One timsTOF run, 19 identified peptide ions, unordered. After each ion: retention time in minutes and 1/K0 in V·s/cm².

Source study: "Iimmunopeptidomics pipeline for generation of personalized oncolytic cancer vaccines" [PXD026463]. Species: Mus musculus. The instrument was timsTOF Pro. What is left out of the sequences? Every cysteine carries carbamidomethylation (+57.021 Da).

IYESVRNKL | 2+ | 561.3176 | 12.1 min | 0.925
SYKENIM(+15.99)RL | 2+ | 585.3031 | 11.6 min | 0.945
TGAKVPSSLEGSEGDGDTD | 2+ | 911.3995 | 14.4 min | 1.112
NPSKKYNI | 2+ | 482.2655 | 3.4 min | 0.857
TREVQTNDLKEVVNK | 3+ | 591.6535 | 12.0 min | 0.894
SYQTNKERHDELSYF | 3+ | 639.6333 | 14.1 min | 0.872
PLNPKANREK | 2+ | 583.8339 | 0.0 min | 0.922
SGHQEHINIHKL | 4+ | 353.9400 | 9.1 min | 0.712
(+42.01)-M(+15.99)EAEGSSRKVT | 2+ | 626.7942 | 9.2 min | 0.959
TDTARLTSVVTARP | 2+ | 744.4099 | 15.8 min | 1.082
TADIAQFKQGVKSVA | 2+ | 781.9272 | 15.9 min | 1.102
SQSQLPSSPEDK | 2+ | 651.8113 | 10.8 min | 0.959
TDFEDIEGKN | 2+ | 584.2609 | 15.7 min | 0.895
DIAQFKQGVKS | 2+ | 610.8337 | 13.1 min | 0.963
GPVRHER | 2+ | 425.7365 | 2.7 min | 0.806
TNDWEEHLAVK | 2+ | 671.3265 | 15.6 min | 0.996
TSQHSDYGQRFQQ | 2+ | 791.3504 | 9.7 min | 1.041
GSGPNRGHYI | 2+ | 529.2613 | 3.7 min | 0.883
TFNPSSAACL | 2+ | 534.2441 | 20.1 min | 0.863